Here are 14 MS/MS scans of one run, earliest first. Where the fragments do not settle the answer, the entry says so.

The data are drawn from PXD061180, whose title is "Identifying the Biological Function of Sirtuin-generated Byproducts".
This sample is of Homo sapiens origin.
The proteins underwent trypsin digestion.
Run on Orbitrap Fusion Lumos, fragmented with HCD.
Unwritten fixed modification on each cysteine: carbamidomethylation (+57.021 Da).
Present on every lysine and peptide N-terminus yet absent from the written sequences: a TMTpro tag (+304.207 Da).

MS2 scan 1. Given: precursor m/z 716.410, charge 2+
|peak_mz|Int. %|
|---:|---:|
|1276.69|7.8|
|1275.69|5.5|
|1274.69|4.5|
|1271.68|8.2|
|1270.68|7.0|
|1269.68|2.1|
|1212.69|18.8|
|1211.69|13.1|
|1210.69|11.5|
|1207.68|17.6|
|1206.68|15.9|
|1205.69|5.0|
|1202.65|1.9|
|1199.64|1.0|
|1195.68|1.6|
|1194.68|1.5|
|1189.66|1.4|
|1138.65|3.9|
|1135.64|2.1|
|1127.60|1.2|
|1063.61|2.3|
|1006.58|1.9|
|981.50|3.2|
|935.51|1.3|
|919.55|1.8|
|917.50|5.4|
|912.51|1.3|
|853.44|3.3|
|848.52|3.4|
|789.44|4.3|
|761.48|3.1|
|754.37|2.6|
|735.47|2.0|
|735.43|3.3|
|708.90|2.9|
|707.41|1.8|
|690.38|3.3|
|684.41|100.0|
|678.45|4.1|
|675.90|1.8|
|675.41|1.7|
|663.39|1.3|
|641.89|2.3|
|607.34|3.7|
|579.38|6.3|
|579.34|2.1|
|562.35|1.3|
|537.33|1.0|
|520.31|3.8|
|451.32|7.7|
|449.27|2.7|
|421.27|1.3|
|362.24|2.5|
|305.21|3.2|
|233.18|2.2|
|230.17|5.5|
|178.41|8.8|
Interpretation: GSASM[+15.9949]VQK
Posterior probability: 90%
PTMs: oxidation on M5 | Observed mass: 1430.805 Da | Order not fixed by the main ion series: none
Labelled peaks:
305.21 intact tag
362.24 b1
421.27 a2
449.27 b2
451.32 y1
520.31 b3
562.35 y2-NH3
579.34 a4
579.38 y2
607.34 b4
678.45 y3
684.41 prec-CH4SO^2
690.38 b5-CH4SO
707.41 prec-H2O^2
754.37 b5
761.48 y4-CH4SO
789.44 b6-CH4SO
848.52 y5-CH4SO
853.44 b6
912.51 y5
917.50 b7-CH4SO
919.55 y6-CH4SO
981.50 b7
1006.58 y7-CH4SO

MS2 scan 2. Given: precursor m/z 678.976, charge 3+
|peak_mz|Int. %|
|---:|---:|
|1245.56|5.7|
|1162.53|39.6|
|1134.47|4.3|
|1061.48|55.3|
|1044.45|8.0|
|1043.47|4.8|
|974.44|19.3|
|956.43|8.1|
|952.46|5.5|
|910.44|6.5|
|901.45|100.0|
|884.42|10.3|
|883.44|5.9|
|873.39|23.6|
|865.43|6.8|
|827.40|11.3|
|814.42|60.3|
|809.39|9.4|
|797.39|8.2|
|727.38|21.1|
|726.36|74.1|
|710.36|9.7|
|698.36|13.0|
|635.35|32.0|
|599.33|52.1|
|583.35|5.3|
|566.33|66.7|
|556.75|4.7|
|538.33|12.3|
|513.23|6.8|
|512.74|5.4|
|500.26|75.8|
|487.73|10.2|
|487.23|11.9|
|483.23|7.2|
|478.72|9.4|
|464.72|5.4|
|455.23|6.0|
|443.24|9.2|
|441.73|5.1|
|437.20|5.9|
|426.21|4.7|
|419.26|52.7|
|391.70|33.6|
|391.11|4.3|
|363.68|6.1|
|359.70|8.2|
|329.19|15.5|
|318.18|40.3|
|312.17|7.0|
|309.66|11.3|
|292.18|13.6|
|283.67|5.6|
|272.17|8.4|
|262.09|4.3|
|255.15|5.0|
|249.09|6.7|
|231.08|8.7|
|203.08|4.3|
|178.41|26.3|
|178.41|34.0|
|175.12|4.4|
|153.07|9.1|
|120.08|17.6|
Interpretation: NFCM[+15.9949]TCSSQVGNGPR
Posterior probability: 99%
PTMs: oxidation on M4 | Observed mass: 2033.906 Da | Order not fixed by the main ion series: none
Labelled peaks:
120.08 F immonium
175.12 y1
231.08 internal-M[+15.9949]T-H2O
249.09 internal-M[+15.9949]T
255.15 y2-NH3
262.09 internal-TC
272.17 y2
312.17 y3-NH3
329.19 y3
419.26 b1
426.21 y4-NH3
443.24 y4
483.23 y5-NH3
500.26 y5
538.33 a2
566.33 b2
599.33 y6
698.36 a3
710.36 y7-NH3
726.36 b3
727.38 y7
797.39 y8-NH3
809.39 b4-CH4SO
814.42 y8
873.39 b4
883.44 y9-H2O
884.42 y9-NH3
901.45 y9
910.44 b5-CH4SO
956.43 b5-H2O
974.44 b5
1043.47 y10-H2O
1044.45 y10-NH3
1061.48 y10
1134.47 b6
1162.53 y11
1245.56 y12-CH4SO

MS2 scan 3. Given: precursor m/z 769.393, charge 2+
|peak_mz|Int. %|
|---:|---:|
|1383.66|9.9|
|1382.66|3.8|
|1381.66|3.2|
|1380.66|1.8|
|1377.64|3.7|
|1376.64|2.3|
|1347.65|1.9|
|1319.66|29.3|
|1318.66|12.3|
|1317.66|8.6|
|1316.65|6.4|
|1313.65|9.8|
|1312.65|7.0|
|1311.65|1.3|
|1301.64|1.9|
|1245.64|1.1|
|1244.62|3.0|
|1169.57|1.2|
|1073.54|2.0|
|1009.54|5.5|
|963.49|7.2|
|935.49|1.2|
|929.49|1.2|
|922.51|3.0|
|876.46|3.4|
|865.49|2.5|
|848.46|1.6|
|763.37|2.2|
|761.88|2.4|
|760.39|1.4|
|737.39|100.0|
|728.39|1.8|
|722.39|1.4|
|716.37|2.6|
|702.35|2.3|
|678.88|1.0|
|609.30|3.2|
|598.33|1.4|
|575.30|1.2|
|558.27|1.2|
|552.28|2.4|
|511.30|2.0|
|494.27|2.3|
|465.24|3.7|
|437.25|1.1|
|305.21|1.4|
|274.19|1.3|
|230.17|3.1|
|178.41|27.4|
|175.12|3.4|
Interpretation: CSGPGLSPGM[+15.9949]VR
Posterior probability: 90%
PTMs: oxidation on M10 | Observed mass: 1536.771 Da | Order not fixed by the main ion series: P4-G5, P8-M10
Labelled peaks:
175.12 y1
274.19 y2
305.21 intact tag
437.25 a1
465.24 b1
511.30 y5-CH4SO
552.28 b2
558.27 y5-NH3
575.30 y5
598.33 y6-CH4SO
609.30 b3
737.39 prec-CH4SO^2
760.39 prec-H2O^2
763.37 b5
848.46 a6
865.49 y9-CH4SO
876.46 b6
922.51 y10-CH4SO
929.49 y9
935.49 a7
963.49 b7
1009.54 y11-CH4SO
1073.54 y11

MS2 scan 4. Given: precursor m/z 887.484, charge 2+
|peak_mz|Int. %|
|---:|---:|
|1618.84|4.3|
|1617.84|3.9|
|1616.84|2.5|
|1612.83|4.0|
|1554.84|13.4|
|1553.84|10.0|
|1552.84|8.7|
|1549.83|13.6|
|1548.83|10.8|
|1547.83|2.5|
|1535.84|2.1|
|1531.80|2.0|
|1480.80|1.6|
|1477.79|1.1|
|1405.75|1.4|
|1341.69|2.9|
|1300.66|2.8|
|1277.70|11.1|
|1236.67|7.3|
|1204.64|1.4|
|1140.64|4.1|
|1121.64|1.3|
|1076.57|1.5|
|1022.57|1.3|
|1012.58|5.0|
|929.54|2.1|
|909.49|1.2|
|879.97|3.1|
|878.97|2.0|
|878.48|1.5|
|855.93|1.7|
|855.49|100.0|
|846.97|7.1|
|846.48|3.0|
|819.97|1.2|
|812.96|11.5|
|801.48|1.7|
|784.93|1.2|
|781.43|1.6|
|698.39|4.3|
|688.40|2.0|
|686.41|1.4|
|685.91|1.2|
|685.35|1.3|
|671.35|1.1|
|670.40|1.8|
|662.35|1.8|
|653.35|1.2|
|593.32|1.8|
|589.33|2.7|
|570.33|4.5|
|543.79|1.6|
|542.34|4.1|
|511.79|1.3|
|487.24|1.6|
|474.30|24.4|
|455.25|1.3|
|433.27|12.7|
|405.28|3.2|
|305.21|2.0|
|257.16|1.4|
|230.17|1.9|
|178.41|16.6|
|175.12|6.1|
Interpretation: QHQM[+15.9949]QLVDSIVR
Posterior probability: 99%
PTMs: oxidation on M4 | Observed mass: 1772.953 Da | Order not fixed by the main ion series: S9-V11
Labelled peaks:
175.12 y1
257.16 y2-NH3
305.21 intact tag
405.28 a1
433.27 b1
474.30 y4
542.34 a2
543.79 b6^2
570.33 b2
589.33 y5
593.32 b7^2
670.40 a3
671.35 y11^2
685.35 b9-H2O^2
688.40 y6
698.39 b3
781.43 b4-CH4SO
801.48 y7
855.49 prec-CH4SO^2
878.48 prec-H2O^2
878.97 prec-NH3^2
909.49 b5-CH4SO
929.54 y8
1012.58 y9-CH4SO
1022.57 b6-CH4SO
1076.57 y9
1121.64 b7-CH4SO
1140.64 y10-CH4SO
1204.64 y10
1236.67 b8-CH4SO
1277.70 y11-CH4SO
1300.66 b8
1341.69 y11

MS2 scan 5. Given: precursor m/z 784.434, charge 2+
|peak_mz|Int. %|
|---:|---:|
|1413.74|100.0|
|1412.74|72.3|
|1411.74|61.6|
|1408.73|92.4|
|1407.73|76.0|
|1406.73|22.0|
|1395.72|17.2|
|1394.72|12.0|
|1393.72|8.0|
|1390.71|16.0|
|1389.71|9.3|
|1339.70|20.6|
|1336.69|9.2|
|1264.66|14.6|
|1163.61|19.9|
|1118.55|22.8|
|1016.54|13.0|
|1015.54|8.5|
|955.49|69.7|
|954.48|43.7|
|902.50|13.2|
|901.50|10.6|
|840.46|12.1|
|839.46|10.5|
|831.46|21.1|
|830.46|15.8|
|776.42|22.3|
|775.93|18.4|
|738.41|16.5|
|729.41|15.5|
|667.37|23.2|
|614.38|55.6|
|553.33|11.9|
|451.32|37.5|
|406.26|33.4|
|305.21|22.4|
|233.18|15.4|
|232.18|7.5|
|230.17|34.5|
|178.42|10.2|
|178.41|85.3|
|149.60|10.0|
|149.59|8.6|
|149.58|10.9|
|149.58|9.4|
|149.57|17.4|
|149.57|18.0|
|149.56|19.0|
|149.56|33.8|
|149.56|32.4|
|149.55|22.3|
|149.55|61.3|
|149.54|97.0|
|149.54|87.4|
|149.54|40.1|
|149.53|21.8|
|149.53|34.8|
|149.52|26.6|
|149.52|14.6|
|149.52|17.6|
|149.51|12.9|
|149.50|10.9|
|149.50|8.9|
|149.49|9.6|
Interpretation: TFNATDYK
Posterior probability: 90%
PTMs: only the fixed ones | Observed mass: 1566.853 Da | Order not fixed by the main ion series: none
Labelled peaks:
305.21 intact tag
406.26 b1
451.32 y1
553.33 b2
614.38 y2
667.37 b3
729.41 y3
738.41 b4
830.46 y4
839.46 b5
901.50 y5
954.48 b6
1015.54 y6

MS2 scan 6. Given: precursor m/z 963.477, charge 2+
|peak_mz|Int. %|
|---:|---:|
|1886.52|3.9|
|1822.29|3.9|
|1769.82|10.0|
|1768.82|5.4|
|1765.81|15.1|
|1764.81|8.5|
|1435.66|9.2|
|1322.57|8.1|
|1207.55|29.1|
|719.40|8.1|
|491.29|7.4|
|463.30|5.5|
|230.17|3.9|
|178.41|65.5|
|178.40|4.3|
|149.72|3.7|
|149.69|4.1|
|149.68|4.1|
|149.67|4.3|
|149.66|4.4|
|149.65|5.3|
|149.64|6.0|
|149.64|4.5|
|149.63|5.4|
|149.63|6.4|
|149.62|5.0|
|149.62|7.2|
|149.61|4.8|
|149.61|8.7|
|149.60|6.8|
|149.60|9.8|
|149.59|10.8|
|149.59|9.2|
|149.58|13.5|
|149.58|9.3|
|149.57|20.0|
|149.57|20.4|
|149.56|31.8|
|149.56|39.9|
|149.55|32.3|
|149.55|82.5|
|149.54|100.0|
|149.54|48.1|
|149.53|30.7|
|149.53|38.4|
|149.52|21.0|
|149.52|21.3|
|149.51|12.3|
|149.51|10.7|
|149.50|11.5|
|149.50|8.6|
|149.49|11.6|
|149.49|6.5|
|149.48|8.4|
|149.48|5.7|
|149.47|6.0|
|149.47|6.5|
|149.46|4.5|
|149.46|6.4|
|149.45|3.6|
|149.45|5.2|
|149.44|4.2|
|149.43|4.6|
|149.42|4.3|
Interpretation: WIDGSAGGISNCTQR
Posterior probability: 60%
Observed mass: 1924.939 Da
Labelled peaks:
463.30 a1
491.29 b1
719.40 b3
1207.55 y12
1322.57 y13
1435.66 y14

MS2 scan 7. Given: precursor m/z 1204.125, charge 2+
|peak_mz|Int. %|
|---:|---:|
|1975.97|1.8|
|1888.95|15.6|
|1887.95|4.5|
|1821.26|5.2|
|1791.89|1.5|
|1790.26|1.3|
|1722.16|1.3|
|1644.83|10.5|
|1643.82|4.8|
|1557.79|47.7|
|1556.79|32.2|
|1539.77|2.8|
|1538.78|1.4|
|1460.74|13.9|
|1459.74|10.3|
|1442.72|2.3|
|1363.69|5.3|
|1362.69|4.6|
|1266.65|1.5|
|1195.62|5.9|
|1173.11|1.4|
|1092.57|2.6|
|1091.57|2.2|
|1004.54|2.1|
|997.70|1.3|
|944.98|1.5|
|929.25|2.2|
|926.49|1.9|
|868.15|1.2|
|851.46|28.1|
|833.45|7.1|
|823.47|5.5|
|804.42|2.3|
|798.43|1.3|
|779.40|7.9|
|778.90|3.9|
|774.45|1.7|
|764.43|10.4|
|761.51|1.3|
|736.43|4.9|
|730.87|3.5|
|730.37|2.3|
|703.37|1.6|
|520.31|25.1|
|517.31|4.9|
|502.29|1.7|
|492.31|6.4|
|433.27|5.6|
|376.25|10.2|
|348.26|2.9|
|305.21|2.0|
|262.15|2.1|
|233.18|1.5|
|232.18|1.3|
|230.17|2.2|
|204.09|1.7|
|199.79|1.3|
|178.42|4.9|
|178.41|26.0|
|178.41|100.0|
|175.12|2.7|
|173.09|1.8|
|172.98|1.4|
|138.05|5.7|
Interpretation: AGSPFSPPPSSSSLTGEAAISR
Posterior probability: 99%
PTMs: only the fixed ones | Observed mass: 2406.235 Da | Order not fixed by the main ion series: P4-F5, P9-S11, S13-L14, G16-E17, A18-I20
Labelled peaks:
175.12 y1
262.15 y2
305.21 intact tag
348.26 a1
376.25 b1
433.27 b2
492.31 a3
502.29 b3-H2O
517.31 y5
520.31 b3
703.37 y7
730.37 y15^2
730.87 y15^2+i
736.43 a5
764.43 b5
778.90 y16^2
804.42 y8
823.47 a6
833.45 b6-H2O
851.46 b6
1004.54 y10
1091.57 y11
1092.57 y11+i
1195.62 prec-NH3^2
1362.69 y14
1363.69 y14+i
1442.72 y15-NH3
1459.74 y15
1460.74 y15+i
1538.78 y16-H2O
1539.77 y16-NH3
1556.79 y16
1557.79 y16+i
1643.82 y17
1887.95 y19

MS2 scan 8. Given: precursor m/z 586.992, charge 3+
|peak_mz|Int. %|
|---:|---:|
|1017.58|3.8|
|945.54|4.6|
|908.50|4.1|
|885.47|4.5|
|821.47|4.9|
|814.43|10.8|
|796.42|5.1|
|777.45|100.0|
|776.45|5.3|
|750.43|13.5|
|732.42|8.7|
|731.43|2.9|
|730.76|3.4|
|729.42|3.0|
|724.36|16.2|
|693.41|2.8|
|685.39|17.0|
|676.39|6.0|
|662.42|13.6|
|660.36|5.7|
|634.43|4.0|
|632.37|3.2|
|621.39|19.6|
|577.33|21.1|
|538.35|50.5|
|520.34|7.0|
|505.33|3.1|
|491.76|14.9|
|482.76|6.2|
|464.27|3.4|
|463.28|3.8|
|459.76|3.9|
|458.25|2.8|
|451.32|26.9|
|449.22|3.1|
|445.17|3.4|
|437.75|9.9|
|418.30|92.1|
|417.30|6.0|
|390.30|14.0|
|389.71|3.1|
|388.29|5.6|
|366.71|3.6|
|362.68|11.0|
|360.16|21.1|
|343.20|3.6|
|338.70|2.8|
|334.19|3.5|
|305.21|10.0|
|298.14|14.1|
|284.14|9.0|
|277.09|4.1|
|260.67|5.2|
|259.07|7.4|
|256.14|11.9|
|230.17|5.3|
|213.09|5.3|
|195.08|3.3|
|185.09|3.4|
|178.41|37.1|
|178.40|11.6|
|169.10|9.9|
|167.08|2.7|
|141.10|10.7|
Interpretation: IPFDPAEM[+15.9949]SK
Posterior probability: 99%
PTMs: oxidation on M8 | Observed mass: 1757.954 Da | Order not fixed by the main ion series: P2-F3
Labelled peaks:
141.10 internal-PA-CO
169.10 internal-PA
185.09 internal-DP-CO
213.09 internal-DP
259.07 internal-EM[+15.9949]-H2O
260.67 y2-H2O^2
277.09 internal-EM[+15.9949]
298.14 internal-PAE
305.21 intact tag
334.19 y3-H2O^2
343.20 y3^2
360.16 internal-PFD
390.30 a1
418.30 b1
445.17 internal-PAEM[+15.9949]
451.32 y1
459.76 y6-CH4SO^2
482.76 y6-H2O^2
491.76 y6^2
520.34 y2-H2O
538.35 y2
621.39 y3-CH4SO
634.43 a3
662.42 b3
685.39 y3
750.43 y4-CH4SO
777.45 b4
796.42 y4-H2O
814.43 y4
821.47 y5-CH4SO
885.47 y5
945.54 b6

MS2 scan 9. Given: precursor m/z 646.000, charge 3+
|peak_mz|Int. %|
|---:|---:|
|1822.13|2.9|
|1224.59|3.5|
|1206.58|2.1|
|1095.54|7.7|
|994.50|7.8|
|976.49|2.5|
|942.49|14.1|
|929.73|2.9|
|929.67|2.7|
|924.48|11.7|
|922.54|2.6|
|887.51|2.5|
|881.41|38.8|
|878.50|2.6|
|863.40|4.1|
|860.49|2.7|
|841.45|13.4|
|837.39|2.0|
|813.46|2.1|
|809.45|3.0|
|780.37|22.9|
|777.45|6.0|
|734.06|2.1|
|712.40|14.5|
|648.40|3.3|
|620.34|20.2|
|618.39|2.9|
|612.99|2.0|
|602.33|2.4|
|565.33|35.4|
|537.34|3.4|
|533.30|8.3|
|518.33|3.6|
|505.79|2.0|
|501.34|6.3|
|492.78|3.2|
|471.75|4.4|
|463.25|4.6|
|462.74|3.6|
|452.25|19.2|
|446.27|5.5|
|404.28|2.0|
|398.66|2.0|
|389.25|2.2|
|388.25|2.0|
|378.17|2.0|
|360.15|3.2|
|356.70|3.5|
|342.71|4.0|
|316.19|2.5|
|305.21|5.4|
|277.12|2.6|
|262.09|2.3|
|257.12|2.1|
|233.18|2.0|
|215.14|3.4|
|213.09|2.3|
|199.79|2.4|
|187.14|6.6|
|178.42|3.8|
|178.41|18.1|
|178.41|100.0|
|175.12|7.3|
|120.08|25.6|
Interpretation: M[+15.9949]LFETLTCSSGTLR
Posterior probability: 99%
PTMs: oxidation on M1 | Observed mass: 1934.978 Da | Order not fixed by the main ion series: T12-L13
Labelled peaks:
120.08 F immonium
175.12 y1
187.14 internal-TL-CO
215.14 internal-TL
262.09 internal-TC
277.12 internal-FE
305.21 intact tag
316.19 internal-TLT
360.15 internal-FET-H2O
378.17 internal-FET
389.25 y3
446.27 y4
452.25 b1
501.34 b2-CH4SO
533.30 y5
537.34 a2
565.33 b2
602.33 y6-H2O
620.34 y6
648.40 b3-CH4SO
712.40 b3
777.45 b4-CH4SO
780.37 y7
841.45 b4
863.40 y8-H2O
878.50 b5-CH4SO
881.41 y8
924.48 b5-H2O
942.49 b5
976.49 y9-H2O
994.50 y9
1095.54 y10
1206.58 y11-H2O
1224.59 y11

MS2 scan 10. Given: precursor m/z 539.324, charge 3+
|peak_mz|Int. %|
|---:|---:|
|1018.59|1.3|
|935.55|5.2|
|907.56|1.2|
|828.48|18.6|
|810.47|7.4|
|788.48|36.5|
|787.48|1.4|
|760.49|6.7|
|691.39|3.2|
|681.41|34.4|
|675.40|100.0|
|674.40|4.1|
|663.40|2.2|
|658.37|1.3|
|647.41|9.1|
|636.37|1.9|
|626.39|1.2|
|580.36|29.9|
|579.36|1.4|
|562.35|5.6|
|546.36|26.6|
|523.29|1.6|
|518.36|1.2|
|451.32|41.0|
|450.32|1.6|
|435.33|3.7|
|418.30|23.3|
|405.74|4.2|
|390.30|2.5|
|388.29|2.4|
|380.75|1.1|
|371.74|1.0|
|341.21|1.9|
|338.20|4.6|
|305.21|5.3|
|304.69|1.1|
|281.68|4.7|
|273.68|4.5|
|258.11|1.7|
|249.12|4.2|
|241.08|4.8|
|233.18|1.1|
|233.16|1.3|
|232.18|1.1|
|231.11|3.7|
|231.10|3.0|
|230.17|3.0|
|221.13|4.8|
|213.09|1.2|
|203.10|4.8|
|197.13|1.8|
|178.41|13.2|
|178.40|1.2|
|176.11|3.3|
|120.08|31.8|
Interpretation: LQEIFTEK
Posterior probability: 99%
PTMs: only the fixed ones | Observed mass: 1614.950 Da | Order not fixed by the main ion series: none
Labelled peaks:
120.08 F immonium
203.10 internal-TE-CO
213.09 internal-TE-H2O
221.13 internal-FT-CO
231.10 internal-TE
231.11 internal-FT-H2O
249.12 internal-FT
258.11 internal-QE
281.68 y2-H2O^2
305.21 intact tag
341.21 y3^2
390.30 a1
405.74 y4-H2O^2
418.30 b1
451.32 y1
518.36 a2
546.36 b2
562.35 y2-H2O
580.36 y2
647.41 a3
658.37 b3-NH3
663.40 y3-H2O
675.40 b3
681.41 y3
760.49 a4
788.48 b4
810.47 y4-H2O
828.48 y4
907.56 a5
935.55 b5
1018.59 b6-H2O

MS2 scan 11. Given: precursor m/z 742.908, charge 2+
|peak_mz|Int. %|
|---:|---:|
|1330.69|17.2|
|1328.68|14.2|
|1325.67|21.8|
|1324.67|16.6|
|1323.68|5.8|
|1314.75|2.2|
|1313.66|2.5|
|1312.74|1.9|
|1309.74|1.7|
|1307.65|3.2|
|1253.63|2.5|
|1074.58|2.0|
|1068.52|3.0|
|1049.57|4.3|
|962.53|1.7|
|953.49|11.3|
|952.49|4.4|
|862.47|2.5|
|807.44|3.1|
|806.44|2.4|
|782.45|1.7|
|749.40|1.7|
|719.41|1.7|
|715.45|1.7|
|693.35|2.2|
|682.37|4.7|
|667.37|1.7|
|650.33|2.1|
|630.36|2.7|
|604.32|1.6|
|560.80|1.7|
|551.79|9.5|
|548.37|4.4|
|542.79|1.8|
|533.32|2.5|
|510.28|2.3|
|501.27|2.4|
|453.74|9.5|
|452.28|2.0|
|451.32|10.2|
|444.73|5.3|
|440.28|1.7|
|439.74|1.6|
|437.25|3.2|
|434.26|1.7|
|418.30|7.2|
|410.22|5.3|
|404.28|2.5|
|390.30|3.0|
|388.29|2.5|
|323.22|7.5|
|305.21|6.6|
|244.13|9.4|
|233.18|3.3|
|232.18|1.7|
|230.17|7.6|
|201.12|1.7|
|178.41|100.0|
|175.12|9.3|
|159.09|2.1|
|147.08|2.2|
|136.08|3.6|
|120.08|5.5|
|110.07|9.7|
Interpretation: LDCLIEVYR
Posterior probability: 90%
PTMs: only the fixed ones | Observed mass: 1483.801 Da | Order not fixed by the main ion series: I5-E6, V7-Y8
Labelled peaks:
136.08 Y immonium
175.12 y1
305.21 intact tag
390.30 a1
418.30 b1
437.25 y3
533.32 b2
693.35 b3
806.44 b4
952.49 y7

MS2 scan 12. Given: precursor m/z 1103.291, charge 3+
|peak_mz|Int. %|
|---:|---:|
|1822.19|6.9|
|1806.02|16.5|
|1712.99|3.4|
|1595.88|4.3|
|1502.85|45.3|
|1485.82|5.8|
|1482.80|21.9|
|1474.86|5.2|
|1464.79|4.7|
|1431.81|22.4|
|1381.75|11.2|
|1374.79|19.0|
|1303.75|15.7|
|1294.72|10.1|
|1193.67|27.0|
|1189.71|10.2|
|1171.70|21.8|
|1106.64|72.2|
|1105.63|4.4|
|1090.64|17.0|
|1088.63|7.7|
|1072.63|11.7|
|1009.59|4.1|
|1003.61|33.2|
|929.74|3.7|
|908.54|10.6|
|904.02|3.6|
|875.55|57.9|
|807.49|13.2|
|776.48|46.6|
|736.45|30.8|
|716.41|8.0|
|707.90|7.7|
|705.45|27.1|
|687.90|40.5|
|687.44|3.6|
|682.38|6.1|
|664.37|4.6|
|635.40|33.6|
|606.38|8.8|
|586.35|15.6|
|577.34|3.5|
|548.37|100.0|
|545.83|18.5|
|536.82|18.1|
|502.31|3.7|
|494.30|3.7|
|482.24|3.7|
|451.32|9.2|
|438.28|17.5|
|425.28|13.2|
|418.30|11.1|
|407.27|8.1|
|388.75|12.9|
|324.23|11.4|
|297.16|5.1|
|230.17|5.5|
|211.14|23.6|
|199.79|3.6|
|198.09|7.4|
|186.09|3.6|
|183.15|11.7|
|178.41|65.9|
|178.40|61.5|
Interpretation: ISTVAVQSVNAGAPLITSTSPTTATSPK
Posterior probability: 99%
PTMs: only the fixed ones | Observed mass: 3306.851 Da | Order not fixed by the main ion series: S2-T3, P14-L15
Labelled peaks:
183.15 internal-PL-CO
186.09 internal-NA
211.14 internal-PL
297.16 internal-AGAP
324.23 internal-PLI
418.30 b1
425.28 internal-PLIT
451.32 y1
548.37 y2
606.38 b3
635.40 y3
682.38 y11-H2O^2
687.44 b4-H2O
705.45 b4
736.45 y4
776.48 b5
807.49 y5
875.55 b6
908.54 y6
1003.61 b7
1009.59 y7
1072.63 b8-H2O
1088.63 y8-H2O
1090.64 b8
1106.64 y8
1171.70 b9-H2O
1189.71 b9
1193.67 y9
1294.72 y10
1303.75 b10
1374.79 b11
1381.75 y11
1431.81 b12
1464.79 y12-H2O
1474.86 a13
1482.80 y12
1485.82 b13-NH3
1502.85 b13
1595.88 y13
1712.99 b15
1806.02 y15

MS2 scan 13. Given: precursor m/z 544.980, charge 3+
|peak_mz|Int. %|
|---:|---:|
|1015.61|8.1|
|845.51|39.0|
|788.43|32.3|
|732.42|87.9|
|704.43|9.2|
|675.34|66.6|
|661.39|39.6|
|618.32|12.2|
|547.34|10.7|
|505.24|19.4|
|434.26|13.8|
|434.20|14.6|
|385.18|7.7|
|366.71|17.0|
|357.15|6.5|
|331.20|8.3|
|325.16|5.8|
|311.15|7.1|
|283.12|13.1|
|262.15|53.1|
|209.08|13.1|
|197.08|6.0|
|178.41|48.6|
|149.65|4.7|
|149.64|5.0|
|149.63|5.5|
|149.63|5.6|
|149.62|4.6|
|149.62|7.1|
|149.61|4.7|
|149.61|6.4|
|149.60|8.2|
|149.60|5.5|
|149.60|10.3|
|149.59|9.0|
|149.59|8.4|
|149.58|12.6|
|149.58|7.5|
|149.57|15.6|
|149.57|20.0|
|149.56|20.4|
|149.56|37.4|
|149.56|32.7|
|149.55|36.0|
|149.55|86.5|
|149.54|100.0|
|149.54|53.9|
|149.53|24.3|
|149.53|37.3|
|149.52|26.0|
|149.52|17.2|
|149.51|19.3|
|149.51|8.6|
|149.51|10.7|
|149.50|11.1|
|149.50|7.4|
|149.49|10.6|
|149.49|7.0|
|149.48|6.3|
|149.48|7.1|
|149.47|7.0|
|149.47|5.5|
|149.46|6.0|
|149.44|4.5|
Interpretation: ELNALIGLAGDSR
Posterior probability: 99%
PTMs: only the fixed ones | Observed mass: 1631.918 Da | Order not fixed by the main ion series: G10-D11, S12-R13
Labelled peaks:
262.15 y2
434.20 y4
434.26 b1
505.24 y5
547.34 b2
618.32 y6
661.39 b3
675.34 y7
704.43 a4
732.42 b4
788.43 y8
845.51 b5
1015.61 b7

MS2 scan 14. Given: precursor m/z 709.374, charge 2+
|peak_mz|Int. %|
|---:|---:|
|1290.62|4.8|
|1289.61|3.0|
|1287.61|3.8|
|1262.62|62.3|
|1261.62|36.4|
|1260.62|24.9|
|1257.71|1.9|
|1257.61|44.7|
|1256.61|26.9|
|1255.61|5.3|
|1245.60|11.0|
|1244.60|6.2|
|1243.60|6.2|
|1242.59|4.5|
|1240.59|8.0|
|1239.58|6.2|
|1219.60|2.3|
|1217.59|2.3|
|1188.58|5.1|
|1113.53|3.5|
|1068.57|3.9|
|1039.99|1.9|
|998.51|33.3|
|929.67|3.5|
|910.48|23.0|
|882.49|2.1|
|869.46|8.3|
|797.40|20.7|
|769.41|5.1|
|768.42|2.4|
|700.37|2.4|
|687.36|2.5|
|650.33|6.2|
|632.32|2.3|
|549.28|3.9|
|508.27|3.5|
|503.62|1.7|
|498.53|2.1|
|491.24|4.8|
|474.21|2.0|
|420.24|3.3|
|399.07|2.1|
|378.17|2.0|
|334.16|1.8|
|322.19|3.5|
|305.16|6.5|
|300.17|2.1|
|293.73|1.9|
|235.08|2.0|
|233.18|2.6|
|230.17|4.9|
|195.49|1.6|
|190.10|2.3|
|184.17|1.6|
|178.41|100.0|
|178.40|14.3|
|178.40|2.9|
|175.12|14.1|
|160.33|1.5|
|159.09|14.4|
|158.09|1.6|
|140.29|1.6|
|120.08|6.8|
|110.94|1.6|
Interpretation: DETFLWFR
Posterior probability: 99%
PTMs: only the fixed ones | Observed mass: 1416.733 Da | Order not fixed by the main ion series: none
Labelled peaks:
120.08 F immonium
158.09 y1-NH3
159.09 W immonium
175.12 y1
305.16 y2-NH3
322.19 y2
378.17 internal-ETF
420.24 b1
491.24 y3-NH3
508.27 y3
549.28 b2
632.32 b3-H2O
650.33 b3
700.37 prec-H2O^2
768.42 y5
769.41 a4
797.40 b4
869.46 y6
882.49 a5
910.48 b5
998.51 y7